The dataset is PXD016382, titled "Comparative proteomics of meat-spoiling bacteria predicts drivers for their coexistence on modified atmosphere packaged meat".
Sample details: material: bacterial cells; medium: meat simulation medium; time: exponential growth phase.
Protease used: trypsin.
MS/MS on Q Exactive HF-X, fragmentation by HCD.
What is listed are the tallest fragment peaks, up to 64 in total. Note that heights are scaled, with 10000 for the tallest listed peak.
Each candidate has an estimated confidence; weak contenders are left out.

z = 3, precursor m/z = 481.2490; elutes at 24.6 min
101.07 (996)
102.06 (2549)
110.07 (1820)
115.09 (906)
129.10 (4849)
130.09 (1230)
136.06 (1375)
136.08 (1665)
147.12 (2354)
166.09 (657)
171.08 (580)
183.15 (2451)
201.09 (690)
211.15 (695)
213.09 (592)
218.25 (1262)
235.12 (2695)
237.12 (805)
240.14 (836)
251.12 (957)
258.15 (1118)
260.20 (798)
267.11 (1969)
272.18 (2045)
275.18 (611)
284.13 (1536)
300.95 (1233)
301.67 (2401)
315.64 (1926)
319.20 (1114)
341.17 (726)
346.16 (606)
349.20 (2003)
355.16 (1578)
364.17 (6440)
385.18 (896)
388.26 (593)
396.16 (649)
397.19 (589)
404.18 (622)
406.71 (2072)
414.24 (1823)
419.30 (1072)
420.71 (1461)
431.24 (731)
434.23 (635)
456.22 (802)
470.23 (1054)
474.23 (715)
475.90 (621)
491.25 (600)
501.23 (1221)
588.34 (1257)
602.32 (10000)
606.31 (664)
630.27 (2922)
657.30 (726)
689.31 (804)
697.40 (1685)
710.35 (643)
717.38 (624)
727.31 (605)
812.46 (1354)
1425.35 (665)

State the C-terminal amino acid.
It is lysine (K).

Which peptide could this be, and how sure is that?
PHEHEPLPADTAK
Chance of being right: 99%

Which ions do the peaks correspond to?
102.06: Imm-E
110.07: Imm-H
129.10: y(1)-H2O
130.09: y(1)-NH3
147.12: y(1)
183.15: PL-CO internal
211.15: PL internal
235.12: b(2)
251.12: b(4) 2+
267.11: HE internal
284.13: PAD internal
301.67: y(6) 2+
315.64: b(5) 2+
319.20: y(3)
346.16: b(3)-H2O
349.20: y(7)-H2O 2+
355.16: b(6)-H2O 2+
364.17: b(3)
385.18: PADT internal
396.16: EHE internal
404.18: HEH internal
420.71: b(7) 2+
434.23: y(4)
456.22: PADTA internal
501.23: b(4)
602.32: y(6)
630.27: b(5)
697.40: y(7)-H2O
812.46: y(8)

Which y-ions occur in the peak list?
y1, y3, y4, y6 and y8.

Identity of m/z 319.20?
m/z 319.20 is assigned as y(3), that is, the last 3 residues (TAK), charge 1+.

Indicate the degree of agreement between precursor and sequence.
From the calculated m/z, 481.2405, an error of +17.6 ppm follows.

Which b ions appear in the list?
b2, b3, b4, b5 and b7.